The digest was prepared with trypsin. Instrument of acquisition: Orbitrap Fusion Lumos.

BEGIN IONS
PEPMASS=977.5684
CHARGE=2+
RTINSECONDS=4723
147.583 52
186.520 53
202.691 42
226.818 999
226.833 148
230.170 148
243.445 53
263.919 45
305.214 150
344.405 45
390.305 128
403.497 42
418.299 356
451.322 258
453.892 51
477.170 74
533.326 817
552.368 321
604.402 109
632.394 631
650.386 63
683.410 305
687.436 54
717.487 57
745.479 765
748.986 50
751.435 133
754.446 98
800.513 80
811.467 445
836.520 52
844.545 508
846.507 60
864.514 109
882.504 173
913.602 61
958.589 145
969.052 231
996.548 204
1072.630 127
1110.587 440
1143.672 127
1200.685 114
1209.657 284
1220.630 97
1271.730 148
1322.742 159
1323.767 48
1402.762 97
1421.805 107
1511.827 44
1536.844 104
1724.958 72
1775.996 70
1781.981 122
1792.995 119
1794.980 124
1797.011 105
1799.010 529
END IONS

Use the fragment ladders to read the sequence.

The precursor's neutral mass is 1953.122 Da, given m/z 977.5684 and charge 2+.

y series (read from the C-terminus; start 19.018, water plus a proton):
y1 451.322: +432.304 = K(+304.21)
y2 552.368: +101.046 = T
y3 683.410: +131.042 = M
y4 754.446: +71.036 = A
y5 811.467: +57.021 = G
y6 882.504: +71.037 = A
y7 996.548: +114.044 = N
y8 1110.587: +114.039 = N
y9 1209.657: +99.070 = V
y10 1322.742: +113.085 = L/I
y11 1421.805: +99.063 = V
y12 1536.844: +115.039 = D
From the final y ion to the full peptide (MH+): 417.29 = L/I with the terminal +304.21

Start at 1.007 (a proton) and follow the b series from the N-terminus:
b1 418.299: +417.292 = L/I with the terminal +304.21
b2 533.326: +115.027 = D
b3 632.394: +99.068 = V
b4 745.479: +113.085 = L/I
b5 844.545: +99.066 = V
b6 958.589: +114.044 = N
b7 1072.630: +114.041 = N
b8 1143.672: +71.042 = A
b9 1200.685: +57.013 = G
b10 1271.730: +71.045 = A
b11 1402.762: +131.032 = M
Remainder from the last b ion to MH+ minus water: 533.36 = a gap that fits K(+304.21) + T (order open)

The spectrum is assigned to [TMTpro]-IDVLVNNAGAMTK[TMTpro], calculated mass 1953.121 Da. The ladders do not distinguish L from I.

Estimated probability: 99%
Annotated peaks:
mz,ion
451.322,y(1)
552.368,y(2)
683.410,y(3)
754.446,y(4)
811.467,y(5)
882.504,y(6)
996.548,y(7)
1110.587,y(8)
1209.657,y(9)
1322.742,y(10)
1421.805,y(11)
1536.844,y(12)
418.299,b(1)
533.326,b(2)
632.394,b(3)
745.479,b(4)
844.545,b(5)
958.589,b(6)
1072.630,b(7)
1143.672,b(8)
1200.685,b(9)
1271.730,b(10)
1402.762,b(11)
390.305,a(1)
604.402,a(3)
717.487,a(4)
969.052,p-NH3 2+
305.214,tag ion